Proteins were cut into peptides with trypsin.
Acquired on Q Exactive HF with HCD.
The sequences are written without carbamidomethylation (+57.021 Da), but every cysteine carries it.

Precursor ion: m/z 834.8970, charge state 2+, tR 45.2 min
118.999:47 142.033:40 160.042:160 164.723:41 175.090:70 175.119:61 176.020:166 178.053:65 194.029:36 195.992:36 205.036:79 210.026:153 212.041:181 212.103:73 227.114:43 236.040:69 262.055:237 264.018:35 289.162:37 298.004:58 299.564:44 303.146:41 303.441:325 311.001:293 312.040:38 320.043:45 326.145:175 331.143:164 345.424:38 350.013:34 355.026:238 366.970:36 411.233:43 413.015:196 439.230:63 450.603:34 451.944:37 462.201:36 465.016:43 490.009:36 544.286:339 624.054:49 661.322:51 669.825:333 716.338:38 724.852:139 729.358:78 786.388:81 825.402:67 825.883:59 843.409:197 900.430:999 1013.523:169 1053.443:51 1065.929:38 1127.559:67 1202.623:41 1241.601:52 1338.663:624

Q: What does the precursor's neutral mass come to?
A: Using (m/z − 1.00728) × 2, the mass is 1667.779 Da.

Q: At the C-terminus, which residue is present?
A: Arginine [R].

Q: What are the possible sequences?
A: MAQPNNLGGGGGAPASGGR (prob. 0.99)

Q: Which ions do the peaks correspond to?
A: a2 = 175.090, y1 = 175.119, PN internal = 212.103, y3 = 289.162, a3 = 303.146, PNN internal = 326.145, b3 = 331.143, PNNL internal = 439.230, y6 = 544.286, y16-NH3++ = 661.322, y16++ = 669.825, y17-H2O++ = 724.852, y9 = 729.358, y10 = 786.388, y11-H2O = 825.402, y11 = 843.409, y12 = 900.430, y13 = 1013.523, y14 = 1127.559, y15 = 1241.601, y16 = 1338.663